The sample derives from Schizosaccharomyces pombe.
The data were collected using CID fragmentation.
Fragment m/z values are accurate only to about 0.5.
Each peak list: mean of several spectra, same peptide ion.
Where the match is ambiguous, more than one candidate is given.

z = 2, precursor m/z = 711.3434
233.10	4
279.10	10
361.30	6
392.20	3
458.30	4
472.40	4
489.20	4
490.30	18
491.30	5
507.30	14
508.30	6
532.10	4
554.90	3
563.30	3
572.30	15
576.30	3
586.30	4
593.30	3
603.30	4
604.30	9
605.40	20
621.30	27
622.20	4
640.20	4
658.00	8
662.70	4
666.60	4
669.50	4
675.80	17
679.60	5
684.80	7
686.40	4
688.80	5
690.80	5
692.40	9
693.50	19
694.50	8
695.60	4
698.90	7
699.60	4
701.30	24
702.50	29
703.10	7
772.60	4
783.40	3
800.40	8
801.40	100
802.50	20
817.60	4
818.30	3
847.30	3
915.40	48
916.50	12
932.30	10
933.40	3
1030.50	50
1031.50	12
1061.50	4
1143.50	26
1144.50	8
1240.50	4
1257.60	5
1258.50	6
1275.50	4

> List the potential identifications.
{"YDIDNPVDETIK": "99%"}

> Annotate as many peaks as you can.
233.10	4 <unknown>
279.10	10 <b2>
361.30	6 <y3>
392.20	3 <b3>
458.30	4 <y8(2+)>
472.40	4 <y4-H2O>
489.20	4 <b4-H2O>
490.30	18 <y4>
491.30	5 <y4 isotope>
507.30	14 <b4>
508.30	6 <b4 isotope>
532.10	4 <unknown>
554.90	3 <unknown>
563.30	3 <unknown>
572.30	15 <y10(2+)>
576.30	3 <unknown>
586.30	4 <unknown>
593.30	3 <a5>
603.30	4 <b5-H2O>
604.30	9 <b5-NH3>
605.40	20 <y5>
621.30	27 <b5>
622.20	4 <b5 isotope>
640.20	4 <unknown>
658.00	8 <unknown>
662.70	4 <unknown>
666.60	4 <unknown>
669.50	4 <unknown>
675.80	17 <unknown>
679.60	5 <unknown>
684.80	7 <unknown>
686.40	4 <y6-H2O>
688.80	5 <unknown>
690.80	5 <unknown>
692.40	9 <unknown>
693.50	19 <unknown>
694.50	8 <unknown>
695.60	4 <unknown>
698.90	7 <unknown>
699.60	4 <unknown>
701.30	24 <b6-NH3>
702.50	29 <precursor-H2O(2+)>
703.10	7 <unknown>
772.60	4 <unknown>
783.40	3 <y7-H2O>
800.40	8 <b7-NH3>
801.40	100 <y7>
802.50	20 <y7 isotope>
817.60	4 <unknown>
818.30	3 <unknown>
847.30	3 <unknown>
915.40	48 <y8>
916.50	12 <y8 isotope>
932.30	10 <b8>
933.40	3 <b8 isotope>
1030.50	50 <y9>
1031.50	12 <y9 isotope>
1061.50	4 <b9>
1143.50	26 <y10>
1144.50	8 <unknown>
1240.50	4 <y11-H2O>
1257.60	5 <b11-H2O>
1258.50	6 <unknown>
1275.50	4 <b11>

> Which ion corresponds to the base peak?
The ion observed at m/z 801.40 is y7. It represents the last 7 residues (PVDETIK), charge 1+.

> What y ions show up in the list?
y3, y4, y5, y7, y8, y9 and y10.

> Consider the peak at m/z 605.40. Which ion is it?
The ion observed at m/z 605.40 is y5. It represents the last 5 residues (DETIK), charge 1+.

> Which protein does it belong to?
rRNA biogenesis protein rrp5 (rrp5, O74835), residues 847 to 858.